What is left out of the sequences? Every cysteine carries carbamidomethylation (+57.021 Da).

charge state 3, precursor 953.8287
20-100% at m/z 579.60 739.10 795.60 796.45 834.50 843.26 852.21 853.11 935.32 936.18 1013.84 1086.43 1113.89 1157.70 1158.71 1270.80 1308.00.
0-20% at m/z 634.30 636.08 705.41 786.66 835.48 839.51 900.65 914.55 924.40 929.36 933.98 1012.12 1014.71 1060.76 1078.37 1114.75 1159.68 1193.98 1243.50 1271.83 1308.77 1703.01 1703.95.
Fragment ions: y5 (634.30); y6 +A (705.41); y7 +E (834.50); y9 +LL (1060.76); y10 +P (1157.70); y10^2 (579.60); y11 +L (1270.80); y11^2 (636.08); b14^2 (739.10); b15^2 +I (795.60); b16 +L (1703.01); b16^2 (852.21); b17^2 +P (900.65); b19^2 +LL (1013.84); b20^2 +E (1078.37); b21^2 +A (1113.89); b22^2 +C (1193.98); b23^2 +V (1243.50); b24^2 +E (1308.00); b15-H2O^2 (786.66); b16-H2O^2 or y23^3 (843.26); y17^2 or y25^3 (935.32); y10 13C (1158.71); y11 13C (1271.83); b16 13C (1703.95)
Call: GYLGYVLSHVGDSQILPLLEACVEAR 90%
Modified residues: only the fixed ones
Explained intensity: 76%
Neutral mass: 2858.464 Da

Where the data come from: Sample organism: Chlamydomonas reinhardtii. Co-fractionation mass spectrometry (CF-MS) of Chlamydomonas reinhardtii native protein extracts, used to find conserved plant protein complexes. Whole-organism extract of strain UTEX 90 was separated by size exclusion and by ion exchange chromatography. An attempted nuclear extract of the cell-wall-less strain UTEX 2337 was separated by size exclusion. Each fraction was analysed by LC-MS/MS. Conditions of this sample: run type: fraction series; strain: UTEX 2337 (cell wall-less); material: whole cells; extract: nuclear extract (CelLytic PN kit); method: size exclusion fractionation (BioSep-SEC-s4000), Orbitrap Fusion; fraction: 27. Proteins were digested with trypsin. Low-resolution MS/MS; allow 0.5 m/z on fragment masses.